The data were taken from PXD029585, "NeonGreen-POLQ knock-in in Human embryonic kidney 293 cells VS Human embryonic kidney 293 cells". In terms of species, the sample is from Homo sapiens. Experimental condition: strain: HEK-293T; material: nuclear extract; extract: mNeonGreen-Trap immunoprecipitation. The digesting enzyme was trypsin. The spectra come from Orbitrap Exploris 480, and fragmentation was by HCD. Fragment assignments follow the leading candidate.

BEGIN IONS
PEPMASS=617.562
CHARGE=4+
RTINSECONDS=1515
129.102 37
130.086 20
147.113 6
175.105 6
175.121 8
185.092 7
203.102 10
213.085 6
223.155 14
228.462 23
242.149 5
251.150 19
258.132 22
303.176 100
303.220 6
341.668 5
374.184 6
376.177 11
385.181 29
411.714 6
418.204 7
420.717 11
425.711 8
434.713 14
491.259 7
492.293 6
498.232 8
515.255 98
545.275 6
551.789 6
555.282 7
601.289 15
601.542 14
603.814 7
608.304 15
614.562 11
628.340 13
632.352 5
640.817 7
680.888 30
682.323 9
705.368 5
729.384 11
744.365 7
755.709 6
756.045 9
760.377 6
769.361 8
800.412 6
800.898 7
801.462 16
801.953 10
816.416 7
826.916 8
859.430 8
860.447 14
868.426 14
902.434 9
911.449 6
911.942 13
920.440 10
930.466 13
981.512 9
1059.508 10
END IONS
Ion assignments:
a(2) 175.11
y(1) 175.12
b(2)-H2O 185.09
b(2) 203.10
int. PD 213.09
int. IQ 242.15
y(4)++ 258.13
y(2) 303.18
b(6)++ 341.67
b(7)-H2O++ 376.18
b(7)++ 385.18
y(3) 418.20
b(8)-H2O++ 425.71
b(8)++ 434.71
b(9)++ 491.26
y(4)-NH3 498.23
y(4) 515.26
b(5) 545.28
b(10)++ 555.28
y(5) 628.34
b(12)++ 640.82
b(6) 682.32
y(6) 729.38
y(20)+++ 755.71
y(20)+++ 13C 756.05
b(14)-H2O++ 760.38
b(7) 769.36
y(14)++ 800.41
y(7) 816.42
b(8) 868.43
b(17)-H2O++ 911.45
b(17)-NH3++ 911.94
b(17)++ 920.44
y(8) 930.47
b(9) 981.51
y(9) 1059.51
Rank 1: TTADRHSVIQNGKENSTIPDQR [near certain, 99%]
Mods: none
Elemental formula: C100H167N35O38
Share of listed intensity explained: 60%
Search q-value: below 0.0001
From protein: MAP/microtubule affinity-regulating kinase 3 (MARK3, P27448)
Protein positions: 514-535
Species: Homo sapiens
Residues the ladder does not order: A3-R5, N11-G12